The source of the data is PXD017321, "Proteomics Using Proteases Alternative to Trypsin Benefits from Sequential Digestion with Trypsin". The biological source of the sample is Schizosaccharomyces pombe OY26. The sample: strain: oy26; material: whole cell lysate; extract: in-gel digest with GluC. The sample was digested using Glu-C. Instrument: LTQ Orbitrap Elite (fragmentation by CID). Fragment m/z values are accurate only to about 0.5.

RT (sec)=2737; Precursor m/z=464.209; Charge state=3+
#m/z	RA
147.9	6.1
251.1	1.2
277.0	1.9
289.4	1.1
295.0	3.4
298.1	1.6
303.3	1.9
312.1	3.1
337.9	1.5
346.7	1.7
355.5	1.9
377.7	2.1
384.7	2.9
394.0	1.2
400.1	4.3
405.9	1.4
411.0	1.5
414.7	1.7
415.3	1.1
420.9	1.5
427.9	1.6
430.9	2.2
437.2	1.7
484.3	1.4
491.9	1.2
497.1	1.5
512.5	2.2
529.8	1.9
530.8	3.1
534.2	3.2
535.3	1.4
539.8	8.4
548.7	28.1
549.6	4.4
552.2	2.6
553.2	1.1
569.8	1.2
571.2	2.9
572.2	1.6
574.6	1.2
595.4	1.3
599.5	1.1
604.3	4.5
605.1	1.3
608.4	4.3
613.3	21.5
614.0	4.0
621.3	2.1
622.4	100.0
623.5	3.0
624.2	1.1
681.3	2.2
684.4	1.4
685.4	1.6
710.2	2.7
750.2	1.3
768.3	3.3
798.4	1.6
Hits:
1) IHGEDASKEEFE (confidence 99%)
Formula: C59H87N15O24
Ions assigned: {"b11++": 622.4, "b10++": 548.7, "b11-H2O++": 613.3, "b10-H2O++": 539.8, "y1": 147.9, "y2": 295.0, "y6": 768.3, "b5-H2O": 534.2, "b6++": 312.1, "y6++": 384.7, "y10++": 571.2, "b7": 710.2, "b5": 552.2, "y5": 681.3, "b5-H2O M+1": 535.3}